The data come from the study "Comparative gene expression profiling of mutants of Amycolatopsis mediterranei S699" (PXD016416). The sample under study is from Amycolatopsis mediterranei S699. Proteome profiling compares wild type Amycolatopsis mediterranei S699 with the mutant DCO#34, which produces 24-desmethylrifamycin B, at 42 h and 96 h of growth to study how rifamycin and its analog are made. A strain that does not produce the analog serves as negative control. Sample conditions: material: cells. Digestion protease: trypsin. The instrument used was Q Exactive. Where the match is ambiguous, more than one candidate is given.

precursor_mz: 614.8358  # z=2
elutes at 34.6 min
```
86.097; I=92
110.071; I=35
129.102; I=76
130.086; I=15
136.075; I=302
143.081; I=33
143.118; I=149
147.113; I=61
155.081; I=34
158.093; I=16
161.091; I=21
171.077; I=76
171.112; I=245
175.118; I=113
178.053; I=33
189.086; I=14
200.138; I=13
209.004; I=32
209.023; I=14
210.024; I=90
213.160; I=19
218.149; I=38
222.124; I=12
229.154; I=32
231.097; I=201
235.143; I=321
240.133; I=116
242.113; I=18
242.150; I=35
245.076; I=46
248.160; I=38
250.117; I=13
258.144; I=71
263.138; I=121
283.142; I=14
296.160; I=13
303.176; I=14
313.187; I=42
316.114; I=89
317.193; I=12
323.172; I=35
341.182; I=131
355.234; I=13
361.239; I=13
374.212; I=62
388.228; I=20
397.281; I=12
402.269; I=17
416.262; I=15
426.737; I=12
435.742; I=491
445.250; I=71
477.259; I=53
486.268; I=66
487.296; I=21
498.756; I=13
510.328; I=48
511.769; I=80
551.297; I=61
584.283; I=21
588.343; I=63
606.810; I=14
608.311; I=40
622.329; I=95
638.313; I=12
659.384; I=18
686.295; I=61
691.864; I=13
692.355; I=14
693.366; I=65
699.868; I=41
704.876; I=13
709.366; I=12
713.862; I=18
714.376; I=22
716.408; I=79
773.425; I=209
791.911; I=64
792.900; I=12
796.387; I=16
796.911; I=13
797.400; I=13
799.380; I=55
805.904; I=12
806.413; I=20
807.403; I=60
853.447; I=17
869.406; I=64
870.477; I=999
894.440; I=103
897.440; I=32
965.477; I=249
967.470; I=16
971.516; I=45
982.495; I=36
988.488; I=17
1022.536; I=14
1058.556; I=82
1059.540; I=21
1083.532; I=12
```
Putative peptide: VASTPGGATAAGLR - 0.99
PTMs: none; Formula: C51H89N17O18; Theoretical neutral mass: 1227.6571 Da; Mass error: -0.1 ppm; Share of listed intensity explained: 50%; Backbone bonds with an ion: 10 of 13; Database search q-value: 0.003; Protein match: Malate synthase (RAM_09695, A0A9R0NTN0); Protein's organism: Amycolatopsis mediterranei; Observed mass: 1227.657 Da; Cleavage: one end was not made by the enzyme; Order not fixed by the main ion series: V1-A2, A11-L13
Peak assignments:
870.48,y10
435.74,y10²⁺
171.11,b2
773.43,y9
143.12,a2
341.18,b4-H2O
240.13,b3-H2O
175.12,y1
86.10,immonium L/I
1058.56,y12
716.41,y8
171.08,internal ST-H2O
258.14,b3
486.27,y11²⁺
588.34,y6
477.26,y11-H2O²⁺
971.52,y11
313.19,internal AAGL
242.15,internal AGL
155.08,internal PG
143.08,internal AA
487.30,y5
161.09,internal ST-CO
659.38,y7
853.45,y10-NH3
158.09,y1-NH3
416.26,y4
283.14,internal PGGA
189.09,internal ST
426.74,y10-H2O²⁺